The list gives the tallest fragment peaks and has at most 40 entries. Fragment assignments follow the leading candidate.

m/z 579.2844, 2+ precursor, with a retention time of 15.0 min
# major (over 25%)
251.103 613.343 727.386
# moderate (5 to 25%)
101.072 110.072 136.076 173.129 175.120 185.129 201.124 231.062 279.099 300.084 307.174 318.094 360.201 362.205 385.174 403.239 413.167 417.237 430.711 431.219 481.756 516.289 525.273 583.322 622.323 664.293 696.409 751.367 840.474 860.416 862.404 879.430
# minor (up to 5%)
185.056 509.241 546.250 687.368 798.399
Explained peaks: y6 613.343; y7 727.386; b3-H2O 300.084; b3 318.094; b2 231.062; y6++ 307.174; y5 516.289; y3 360.201; b4-H2O 413.167; internal SL-CO 173.129; immonium Q 101.072; internal SL 201.124; y8 840.474; y1 175.120
ID: DDSLNPGVQGR, good, 90%
Mods: none | Chemical formula: C46H76N16O19 | Theoretical neutral mass: 1156.5473 Da | Precursor error: +6.0 ppm | Explained intensity: 51% | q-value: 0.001 | From protein: TP53-target gene 5 protein (TP53TG5, Q9Y2B4) | Location: 165-175 | Protein's organism: Homo sapiens | Measured neutral mass: 1156.554 Da

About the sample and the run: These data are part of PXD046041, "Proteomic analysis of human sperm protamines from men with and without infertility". The biological source of the sample is Homo sapiens. The sample: material: sperm; extract: acid-extracted protamines, gel bands of protamine 1 and 2. Enzymatic digestion was performed using trypsin. Tandem mass spectra were obtained on Orbitrap Fusion Lumos.